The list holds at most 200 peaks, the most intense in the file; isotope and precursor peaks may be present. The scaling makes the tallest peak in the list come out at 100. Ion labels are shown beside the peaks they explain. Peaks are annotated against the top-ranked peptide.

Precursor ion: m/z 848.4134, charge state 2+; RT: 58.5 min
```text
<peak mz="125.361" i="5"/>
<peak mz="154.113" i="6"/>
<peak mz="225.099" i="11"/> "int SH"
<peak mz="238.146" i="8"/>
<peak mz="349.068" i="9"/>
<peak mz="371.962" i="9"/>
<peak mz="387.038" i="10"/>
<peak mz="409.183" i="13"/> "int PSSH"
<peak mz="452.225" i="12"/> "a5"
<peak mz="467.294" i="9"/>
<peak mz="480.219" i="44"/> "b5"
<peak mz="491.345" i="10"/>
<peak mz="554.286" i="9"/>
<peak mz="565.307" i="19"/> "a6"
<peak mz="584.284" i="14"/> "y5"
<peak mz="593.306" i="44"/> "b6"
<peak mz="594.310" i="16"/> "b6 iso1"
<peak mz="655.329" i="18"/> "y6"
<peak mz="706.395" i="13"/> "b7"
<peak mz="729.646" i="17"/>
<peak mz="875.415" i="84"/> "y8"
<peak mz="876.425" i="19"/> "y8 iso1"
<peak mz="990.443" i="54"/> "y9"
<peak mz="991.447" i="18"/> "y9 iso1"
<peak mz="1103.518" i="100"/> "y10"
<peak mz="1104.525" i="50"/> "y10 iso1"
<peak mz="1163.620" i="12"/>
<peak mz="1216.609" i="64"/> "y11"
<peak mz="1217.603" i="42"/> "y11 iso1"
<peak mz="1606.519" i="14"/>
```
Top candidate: APSSHIIN(+0.98)GYAHSNAR (prob. 0.90)
PTMs: deamidation on N8
Molecular formula: C72H110N24O24
Calculated mass: 1694.8125 Da
Precursor neutral mass: 1694.812 Da
Order not fixed by the main ion series: A1-H5, G9-Y10, H12-R16

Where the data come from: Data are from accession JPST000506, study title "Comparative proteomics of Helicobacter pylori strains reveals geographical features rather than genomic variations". Sample conditions: organism: Helicobacter pylori. Digestion was done with trypsin.